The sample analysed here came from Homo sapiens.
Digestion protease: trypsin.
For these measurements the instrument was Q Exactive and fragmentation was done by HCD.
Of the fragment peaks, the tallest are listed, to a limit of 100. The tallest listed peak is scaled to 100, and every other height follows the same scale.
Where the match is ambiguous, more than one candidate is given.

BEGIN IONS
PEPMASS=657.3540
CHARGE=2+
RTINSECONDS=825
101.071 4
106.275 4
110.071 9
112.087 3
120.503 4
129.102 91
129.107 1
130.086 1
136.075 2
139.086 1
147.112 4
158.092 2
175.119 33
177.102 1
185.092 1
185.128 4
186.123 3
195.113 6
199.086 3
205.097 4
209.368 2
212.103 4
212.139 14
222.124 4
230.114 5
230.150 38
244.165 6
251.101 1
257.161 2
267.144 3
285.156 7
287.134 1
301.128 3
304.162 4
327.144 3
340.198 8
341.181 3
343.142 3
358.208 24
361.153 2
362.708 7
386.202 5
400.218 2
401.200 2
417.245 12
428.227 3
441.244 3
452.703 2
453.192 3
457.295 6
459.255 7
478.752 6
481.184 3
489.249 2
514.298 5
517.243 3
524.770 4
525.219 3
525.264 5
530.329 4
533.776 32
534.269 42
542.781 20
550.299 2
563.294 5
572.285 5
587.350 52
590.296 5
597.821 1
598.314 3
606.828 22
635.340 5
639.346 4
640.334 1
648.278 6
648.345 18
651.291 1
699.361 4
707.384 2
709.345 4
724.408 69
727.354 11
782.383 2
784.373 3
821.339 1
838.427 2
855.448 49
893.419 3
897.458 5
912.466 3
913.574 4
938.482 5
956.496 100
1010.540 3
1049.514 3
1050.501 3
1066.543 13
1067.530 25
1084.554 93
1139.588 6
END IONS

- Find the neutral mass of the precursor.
  Mass (neutral) 1312.693 Da, computed as (m/z − 1.00728) × 2.

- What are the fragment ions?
  y1+ at 175.119, y2+ at 304.162, y3+ at 417.245, y4+ at 530.329, y5+ at 587.350, y6+ at 724.408, y6++ at 362.708, y7+ at 855.448, y7++ at 428.227, y8+ at 956.496, y8++ at 478.752, y9+ at 1084.554, y9++ at 542.781, y10++ at 606.828, b2+ at 230.150, b3+ at 358.208, b4+ at 459.255, b5+ at 590.296, b6+ at 727.354, b7+ at 784.373, b8+ at 897.458, b9+ at 1010.540, b10+ at 1139.588, y1-NH3+ at 158.092, y2-NH3+ at 287.134, y3-NH3+ at 400.218, y6-NH3+ at 707.384, y7-NH3+ at 838.427, y8-H2O+ at 938.482, y9-H2O+ at 1066.543, y9-NH3+ at 1067.530, y9-H2O++ at 533.776, y9-NH3++ at 534.269, y10-H2O++ at 597.821, y10-NH3++ at 598.314, b2-H2O+ at 212.139, b3-H2O+ at 340.198, b3-NH3+ at 341.181, b4-H2O+ at 441.244, b5-H2O+ at 572.285, b6-H2O+ at 709.345, a6+ at 699.361, p-H2O++ at 648.345, int(QT-H2O) at 212.103, int(QT) at 230.114, int(KQ) at 257.161, int(QTM-H2O) at 343.142, int(QTM) at 361.153, int(KQTM) at 489.249, Imm-Q at 101.071, Imm-H at 110.071, Imm-R-NH3 at 112.087

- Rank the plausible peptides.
  TKQTMHGILER
ID confidence: 0.99
Alternatives: nothing close

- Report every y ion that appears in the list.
  y1, y2, y3, y4, y5, y6, y7, y8, y9 and y10.

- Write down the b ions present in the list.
  b2, b3, b4, b5, b6, b7, b8, b9 and b10.

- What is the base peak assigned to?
  m/z: 956.496 | Ion: y8+ | Description: the last 8 residues (TMHGILER), charge 1+

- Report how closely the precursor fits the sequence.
  theoretical_mz=657.3534; error=+1.0 ppm.